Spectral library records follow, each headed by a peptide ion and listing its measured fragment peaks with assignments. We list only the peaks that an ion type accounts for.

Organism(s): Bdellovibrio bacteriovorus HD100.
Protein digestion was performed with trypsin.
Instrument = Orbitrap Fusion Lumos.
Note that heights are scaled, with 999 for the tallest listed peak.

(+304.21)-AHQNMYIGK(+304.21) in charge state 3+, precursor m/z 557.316
243.109	38	QN internal
257.159	59	b2(2+)
321.188	337	b3(2+)
369.696	101	b4-NH3(2+)
376.252	193	b1
378.210	999	b4(2+)
443.730	202	b5(2+)
451.320	64	y1
485.315	70	a2
508.342	495	y2
513.310	307	b2
525.262	32	b6(2+)
621.426	232	y3
641.368	46	b3
755.411	38	b4
784.489	104	y4
886.453	13	b5
915.525	18	y5
1029.575	14	y6
P(correct): 99%